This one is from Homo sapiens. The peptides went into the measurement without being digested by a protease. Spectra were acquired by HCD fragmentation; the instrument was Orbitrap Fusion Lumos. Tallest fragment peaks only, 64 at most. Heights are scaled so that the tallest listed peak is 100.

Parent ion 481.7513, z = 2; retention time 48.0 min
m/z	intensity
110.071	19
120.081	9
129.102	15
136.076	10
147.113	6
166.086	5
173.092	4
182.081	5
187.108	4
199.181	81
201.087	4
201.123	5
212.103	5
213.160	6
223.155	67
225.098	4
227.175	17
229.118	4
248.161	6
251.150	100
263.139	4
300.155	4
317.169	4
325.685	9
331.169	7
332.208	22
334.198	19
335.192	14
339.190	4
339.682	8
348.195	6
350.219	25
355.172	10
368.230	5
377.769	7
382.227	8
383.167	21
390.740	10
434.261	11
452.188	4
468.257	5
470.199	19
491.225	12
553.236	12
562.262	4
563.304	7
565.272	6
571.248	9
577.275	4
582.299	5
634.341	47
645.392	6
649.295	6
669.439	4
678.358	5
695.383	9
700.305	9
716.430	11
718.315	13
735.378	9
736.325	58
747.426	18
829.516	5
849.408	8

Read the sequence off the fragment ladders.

Charge 2+ and m/z 481.7513 put the neutral mass of the precursor at 961.488 Da.

In the y series, reading runs from the C-terminus and begins at water plus a proton (19.018):
y1 166.086: +147.068 = F
y ion 491.225: +325.139 = a stretch of undetermined residues
y ion 562.262: +71.037 = A
y ion 649.295: +87.033 = S
y ion 736.325: +87.030 = S
y ion 849.408: +113.083 = L/I
From the end of the y ladder to the whole peptide (MH+): 113.09 = L/I

Together the steps give LLSSA[325.139 Da]F, with each open stretch written as its mass. Each L may be isoleucine.

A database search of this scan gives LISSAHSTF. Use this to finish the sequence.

Gap 325.139 -> HST (325.139)
Its calculated mass is 961.487 Da, and the precursor gives 961.488.

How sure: 0.99
Explained peaks:
mz,ion
199.181,a2
736.325,y7
383.167,internal SSAH
110.071,imm. H
227.175,b2
718.315,y7-H2O
491.225,y4
120.081,imm. F
339.682,b7-H2O^2
849.408,y8
649.295,y6
166.086,y1
678.358,b7-H2O
562.262,y5